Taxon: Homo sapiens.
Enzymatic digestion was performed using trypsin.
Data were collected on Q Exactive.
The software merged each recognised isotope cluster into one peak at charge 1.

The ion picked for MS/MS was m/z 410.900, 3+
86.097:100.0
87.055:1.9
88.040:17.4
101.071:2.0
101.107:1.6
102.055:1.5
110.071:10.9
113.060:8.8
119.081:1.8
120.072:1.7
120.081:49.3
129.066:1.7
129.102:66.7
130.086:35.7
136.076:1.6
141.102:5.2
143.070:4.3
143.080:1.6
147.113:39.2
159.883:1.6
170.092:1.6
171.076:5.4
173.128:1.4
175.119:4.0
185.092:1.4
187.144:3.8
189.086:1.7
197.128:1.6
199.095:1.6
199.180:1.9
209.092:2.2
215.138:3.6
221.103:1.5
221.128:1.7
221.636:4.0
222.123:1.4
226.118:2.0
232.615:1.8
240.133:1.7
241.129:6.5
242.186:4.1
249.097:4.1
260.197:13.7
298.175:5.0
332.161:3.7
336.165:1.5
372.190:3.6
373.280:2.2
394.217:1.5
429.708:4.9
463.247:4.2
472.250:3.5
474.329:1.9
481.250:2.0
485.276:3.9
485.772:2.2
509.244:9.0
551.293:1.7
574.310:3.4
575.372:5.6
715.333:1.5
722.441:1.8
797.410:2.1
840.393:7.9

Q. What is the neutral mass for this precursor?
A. First m/z − 1.00728, then × 3: 1229.678 Da.

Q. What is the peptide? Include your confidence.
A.
* DKQHFTTLIK [0.99]

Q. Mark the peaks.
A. y1 147.113, y2 260.197, y3 373.280, y3^2+ 187.144, y4 474.329, y5 575.372, y6 722.441, b3 372.190, b4 509.244, b7^2+ 429.708, y1-H2O 129.102, y1-NH3 130.086, y2-H2O 242.186, y8-H2O^2+ 485.276, y8-NH3^2+ 485.772, b2-H2O 226.118, b7-H2O 840.393, a1 88.040, a4 481.250, internal-TL-H2O 197.128, internal-TL 215.138, internal-KQH 394.217, immonium L/I 86.097, immonium Q 101.071, immonium K 101.107, immonium H 110.071, immonium F 120.081

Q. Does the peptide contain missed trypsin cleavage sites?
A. 1, located after K2.